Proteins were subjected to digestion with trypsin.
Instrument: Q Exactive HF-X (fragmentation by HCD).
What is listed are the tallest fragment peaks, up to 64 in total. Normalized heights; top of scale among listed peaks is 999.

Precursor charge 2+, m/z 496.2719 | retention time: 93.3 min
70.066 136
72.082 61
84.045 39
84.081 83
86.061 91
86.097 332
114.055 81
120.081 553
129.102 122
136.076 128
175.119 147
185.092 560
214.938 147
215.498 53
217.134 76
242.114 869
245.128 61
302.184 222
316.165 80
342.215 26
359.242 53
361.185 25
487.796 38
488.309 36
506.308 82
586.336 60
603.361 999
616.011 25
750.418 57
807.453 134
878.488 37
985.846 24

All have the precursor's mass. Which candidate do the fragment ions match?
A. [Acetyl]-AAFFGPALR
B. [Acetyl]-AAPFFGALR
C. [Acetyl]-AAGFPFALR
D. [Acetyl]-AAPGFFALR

Option: C; peptide: [Acetyl]-AAGFPFALR.

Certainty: 99%
Peaks accounted for: 70.066 is Imm-P, 86.061 is a1, 86.097 is Imm-L/I, 114.055 is b1, 120.081 is Imm-F, 175.119 is y1, 185.092 is b2, 217.134 is internal-FP-CO, 242.114 is b3, 245.128 is internal-FP, 302.184 is y5++, 316.165 is internal-PFA, 342.215 is y3-NH3, 359.242 is y3, 506.308 is y4, 586.336 is y5-NH3, 603.361 is y5, 807.453 is y7, 878.488 is y8